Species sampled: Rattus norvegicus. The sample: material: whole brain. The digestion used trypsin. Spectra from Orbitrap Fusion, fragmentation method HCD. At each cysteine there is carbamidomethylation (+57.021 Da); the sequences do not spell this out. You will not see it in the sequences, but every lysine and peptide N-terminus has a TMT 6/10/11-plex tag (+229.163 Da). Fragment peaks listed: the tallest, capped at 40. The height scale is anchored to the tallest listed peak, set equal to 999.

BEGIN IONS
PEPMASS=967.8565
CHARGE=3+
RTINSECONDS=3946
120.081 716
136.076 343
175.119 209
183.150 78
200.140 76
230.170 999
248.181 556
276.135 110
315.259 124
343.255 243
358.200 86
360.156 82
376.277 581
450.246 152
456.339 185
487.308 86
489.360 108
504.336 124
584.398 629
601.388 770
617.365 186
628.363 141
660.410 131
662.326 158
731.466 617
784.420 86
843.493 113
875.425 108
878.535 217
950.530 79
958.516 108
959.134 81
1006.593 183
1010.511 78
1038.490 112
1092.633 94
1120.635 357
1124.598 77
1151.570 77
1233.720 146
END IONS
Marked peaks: {"whole tag": 230.170, "y(3)": 601.388, "imm F": 120.081, "b(3)": 584.398, "b(4)": 731.466, "y(1)": 376.277, "b(7)": 1120.635, "imm Y": 136.076, "b(1)": 343.255, "b(5)": 878.535, "b(2)": 456.339, "b(6)": 1006.593, "b(8)": 1233.720, "a(1)": 315.259, "y(2)": 504.336, "y(6)": 843.493, "int QF": 276.135, "y(7)": 958.516, "y(2)-NH3": 487.308}
Hits:
- LLQFFQNIIYTEGFDGANPQK (prob. 0.99)
Modified residues: only the fixed ones; Formula: C130[13C]8H207N29[15N]2O37; Precursor mass error: -0.1 ppm; Intensity explained: 71%; Bonds covered: 13 of 20; Neutral mass: 2900.548 Da; Order not fixed by the main ion series: I9-F14, G16-N18